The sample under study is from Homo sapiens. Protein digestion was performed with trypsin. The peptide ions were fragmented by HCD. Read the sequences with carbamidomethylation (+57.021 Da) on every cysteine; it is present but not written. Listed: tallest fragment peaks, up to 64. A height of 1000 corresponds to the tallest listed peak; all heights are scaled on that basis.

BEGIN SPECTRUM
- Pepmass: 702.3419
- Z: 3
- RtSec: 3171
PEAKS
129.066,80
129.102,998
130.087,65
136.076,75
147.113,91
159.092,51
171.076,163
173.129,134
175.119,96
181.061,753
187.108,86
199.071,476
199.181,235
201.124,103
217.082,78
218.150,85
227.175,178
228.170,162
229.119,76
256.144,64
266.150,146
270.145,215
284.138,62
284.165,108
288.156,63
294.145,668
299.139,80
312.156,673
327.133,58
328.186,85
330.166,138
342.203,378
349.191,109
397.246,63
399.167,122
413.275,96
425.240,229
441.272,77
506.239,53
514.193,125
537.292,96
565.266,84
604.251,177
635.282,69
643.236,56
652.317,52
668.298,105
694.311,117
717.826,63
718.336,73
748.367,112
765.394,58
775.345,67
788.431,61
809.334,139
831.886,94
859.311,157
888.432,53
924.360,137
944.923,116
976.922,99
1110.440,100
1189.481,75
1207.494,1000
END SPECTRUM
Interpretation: (ac)-SSILLDVKPWDDETDMAK [99%]
Mods: acetylation on the N-terminus
Calculated monoisotopic mass: 2104.0034 Da
Mass error: +0.2 ppm
Intensity explained: 64%
Source protein: Elongation factor 1-beta (EEF1B2, P24534)
Location: 140-157
Protein's organism: Homo sapiens
Order taken from the database: S1-S2, T14-D15
What each peak is:
129.102 y1-H2O+
130.087 y1-NH3+
147.113 y1+
159.092 imm(W)
199.071 b2-H2O+
199.181 int IL-CO
201.124 y2-NH3+
217.082 b2+
218.150 y2+
227.175 int IL
228.170 int VK
229.119 int LD
256.144 int PW-CO
284.138 int PW
312.156 b3-H2O+
328.186 int LDV
330.166 b3+
342.203 int LLD
349.191 y3+
399.167 int PWD
425.240 b4-H2O+
441.272 int LLDV
514.193 int PWDD
565.266 y5+
604.251 y10++
643.236 int PWDDE
668.298 y11++
694.311 y6+
717.826 y12++
775.345 y13++
809.334 y7+
831.886 y14++
888.432 y15++
924.360 y8+
1110.440 y9+
1189.481 y10-H2O+
1207.494 y10+